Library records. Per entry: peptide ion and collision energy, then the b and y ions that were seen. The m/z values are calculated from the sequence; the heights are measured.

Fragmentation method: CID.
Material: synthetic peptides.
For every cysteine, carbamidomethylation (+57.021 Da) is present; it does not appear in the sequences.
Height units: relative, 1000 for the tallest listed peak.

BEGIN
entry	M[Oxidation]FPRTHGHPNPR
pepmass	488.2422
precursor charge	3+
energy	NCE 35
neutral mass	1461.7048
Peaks
[175.119, 22] [y1]; [242.137, 67] [y4²⁺]; [272.172, 67] [y2]; [295.111, 44] [b2]; [310.667, 67] [y5²⁺]
[339.178, 67] [y6²⁺]; [386.215, 44] [y3]; [393.689, 22] [b6²⁺]; [407.707, 44] [y7²⁺]; [422.200, 67] [b7²⁺]
[458.231, 200] [y8²⁺]; [483.267, 1000] [y4]; [536.281, 22] [y9²⁺]; [584.808, 978] [y10²⁺]; [596.277, 67] [b10²⁺]
[620.326, 67] [y5]; [649.313, 22] [b5]; [658.342, 133] [y11²⁺]; [677.348, 67] [y6]; [786.372, 111] [b6]
[843.393, 111] [b7]; [980.452, 22] [b8]
END

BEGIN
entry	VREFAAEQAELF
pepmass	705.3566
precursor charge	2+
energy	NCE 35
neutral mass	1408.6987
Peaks
[279.170, 60] [y2]; [385.219, 30] [b3]; [466.235, 10] [b8²⁺]; [479.250, 20] [y4]; [501.754, 40] [b9²⁺]
[532.288, 30] [b4]; [566.275, 170] [b10²⁺]; [603.325, 50] [b5]; [607.309, 30] [y5]; [622.817, 1000] [b11²⁺]
[674.362, 110] [b6]; [736.351, 20] [y6]; [803.405, 80] [b7]; [807.388, 10] [y7]; [931.463, 90] [b8]
[1002.500, 60] [b9]; [1131.543, 220] [b10]; [1244.627, 20] [b11]
END

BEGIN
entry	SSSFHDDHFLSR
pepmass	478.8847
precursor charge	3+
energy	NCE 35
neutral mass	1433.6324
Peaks
[175.071, 70] [b2]; [261.655, 20] [y4²⁺]; [262.103, 50] [b3]; [330.185, 120] [y5²⁺]; [375.235, 200] [y3]
[387.698, 340] [y6²⁺]; [409.172, 30] [b4]; [445.212, 70] [y7²⁺]; [457.175, 140] [b8²⁺]; [513.741, 250] [y8²⁺]
[522.303, 270] [y4]; [530.710, 100] [b9²⁺]; [546.231, 20] [b5]; [587.252, 220] [b10²⁺]; [630.791, 1000] [y10²⁺]
[659.362, 30] [y5]; [661.258, 140] [b6]; [674.307, 130] [y11²⁺]; [774.389, 20] [y6]; [776.285, 30] [b7]
[889.416, 40] [y7]; [913.344, 20] [b8]
END

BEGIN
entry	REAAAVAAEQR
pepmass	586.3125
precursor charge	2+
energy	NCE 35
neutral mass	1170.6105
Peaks
[175.119, 30] [y1]; [286.151, 130] [b2]; [303.178, 610] [y2]; [335.188, 20] [b7²⁺]; [357.188, 10] [b3]
[370.706, 20] [b8²⁺]; [428.225, 20] [b4]; [432.220, 20] [y3]; [435.227, 20] [b9²⁺]; [499.262, 50] [b5]
[503.257, 50] [y4]; [508.262, 20] [y10²⁺]; [574.294, 70] [y5]; [598.331, 80] [b6]; [669.368, 140] [b7]
[673.363, 50] [y6]; [740.405, 190] [b8]; [744.400, 50] [y7]; [815.437, 60] [y8]; [869.448, 1000] [b9]
[886.474, 120] [y9]; [997.506, 170] [b10]; [1015.517, 160] [y10]
END

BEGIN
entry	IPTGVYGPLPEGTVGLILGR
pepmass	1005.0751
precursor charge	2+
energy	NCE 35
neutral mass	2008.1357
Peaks
[312.192, 30] [b3]; [345.224, 30] [y3]; [369.213, 20] [b4]; [458.309, 60] [y4]; [468.282, 110] [b5]
[507.801, 30] [y10²⁺]; [556.327, 110] [y11²⁺]; [571.393, 20] [y5]; [628.414, 110] [y6]; [631.345, 170] [b6]
[661.396, 50] [y13²⁺]; [688.366, 140] [b7]; [689.906, 120] [y14²⁺]; [727.482, 80] [y7]; [771.438, 110] [y15²⁺]
[785.419, 70] [b8]; [820.972, 40] [y16²⁺]; [828.530, 60] [y8]; [849.483, 40] [y17²⁺]; [885.552, 110] [y9]
[898.503, 370] [b9]; [900.007, 120] [y18²⁺]; [948.533, 230] [y19²⁺]; [995.556, 540] [b10]; [1014.594, 60] [y10]
[1111.647, 1000] [y11]; [1124.599, 40] [b11]; [1181.620, 30] [b12]; [1224.731, 80] [y12]; [1282.668, 60] [b13]
[1321.784, 640] [y13]; [1378.805, 860] [y14]; [1381.736, 90] [b14]; [1541.869, 520] [y15]; [1551.842, 30] [b16]
[1640.937, 20] [y16]; [1664.926, 60] [b17]; [1697.958, 90] [y17]; [1778.010, 70] [b18]; [1799.006, 70] [y18]
[1835.031, 20] [b19]
END

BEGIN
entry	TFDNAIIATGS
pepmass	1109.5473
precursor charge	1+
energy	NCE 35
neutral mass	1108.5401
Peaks
[448.240, 70] [y5]; [478.193, 30] [b4]; [549.230, 80] [b5]; [561.324, 110] [y6]; [632.361, 40] [y7]
[662.314, 330] [b6]; [746.404, 50] [y8]; [775.398, 750] [b7]; [846.436, 610] [b8]; [861.431, 100] [y9]
[947.483, 1000] [b9]; [1004.505, 610] [b10]
END

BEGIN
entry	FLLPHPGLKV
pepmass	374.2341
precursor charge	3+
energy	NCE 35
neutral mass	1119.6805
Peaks
[118.086, 10] [y1]; [246.181, 20] [y2]; [257.173, 90] [y5²⁺]; [261.160, 280] [b2]; [304.681, 30] [b5²⁺]
[325.703, 190] [y6²⁺]; [353.208, 20] [b6²⁺]; [359.265, 30] [y3]; [430.771, 1000] [y8²⁺]; [487.313, 210] [y9²⁺]
[502.308, 30] [b9²⁺]; [513.340, 130] [y5]; [608.355, 20] [b5]; [747.451, 10] [y7]
END

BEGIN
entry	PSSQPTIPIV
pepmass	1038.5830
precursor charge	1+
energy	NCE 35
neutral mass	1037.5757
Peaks
[328.223, 20] [y3]; [400.183, 120] [b4]; [441.307, 20] [y4]; [497.235, 20] [b5]; [598.283, 40] [b6]
[639.408, 150] [y6]; [711.367, 1000] [b7]; [767.466, 20] [y7]; [808.420, 60] [b8]; [921.504, 830] [b9]
[941.530, 40] [y9]
END

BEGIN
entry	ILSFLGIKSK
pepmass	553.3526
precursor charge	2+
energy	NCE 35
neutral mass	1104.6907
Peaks
[227.175, 140] [b2]; [234.145, 50] [y2]; [314.207, 50] [b3]; [362.240, 60] [y3]; [396.753, 20] [y7²⁺]
[440.269, 400] [y8²⁺]; [461.276, 90] [b4]; [475.324, 80] [y4]; [480.300, 20] [b9²⁺]; [496.811, 320] [y9²⁺]
[532.345, 430] [y5]; [574.360, 30] [b5]; [631.381, 40] [b6]; [645.429, 240] [y6]; [744.465, 40] [b7]
[792.498, 170] [y7]; [872.560, 20] [b8]; [879.530, 1000] [y8]; [959.592, 50] [b9]; [992.614, 60] [y9]
END